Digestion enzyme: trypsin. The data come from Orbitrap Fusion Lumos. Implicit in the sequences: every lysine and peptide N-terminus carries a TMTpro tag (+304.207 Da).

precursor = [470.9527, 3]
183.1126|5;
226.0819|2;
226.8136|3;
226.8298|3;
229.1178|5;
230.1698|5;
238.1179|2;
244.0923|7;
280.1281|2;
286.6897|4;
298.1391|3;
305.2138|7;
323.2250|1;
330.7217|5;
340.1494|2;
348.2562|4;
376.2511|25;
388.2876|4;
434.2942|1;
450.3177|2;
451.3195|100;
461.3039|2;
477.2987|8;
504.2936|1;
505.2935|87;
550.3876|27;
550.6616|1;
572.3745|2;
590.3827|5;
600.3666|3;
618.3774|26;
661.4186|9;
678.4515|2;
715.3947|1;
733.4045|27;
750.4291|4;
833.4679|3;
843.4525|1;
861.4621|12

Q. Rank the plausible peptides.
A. AEIDQVK
Match probability: 98%

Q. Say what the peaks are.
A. 229.12 = int(ID), 244.09 = int(DQ), 305.21 = intact tag, 348.26 = a1, 376.25 = b1, 434.29 = y1-NH3, 451.32 = y1, 477.30 = a2, 505.29 = b2, 550.39 = y2, 590.38 = a3, 600.37 = b3-H2O, 618.38 = b3, 661.42 = y3-NH3, 678.45 = y3, 715.39 = b4-H2O, 733.40 = b4, 833.47 = a5, 843.45 = b5-H2O, 861.46 = b5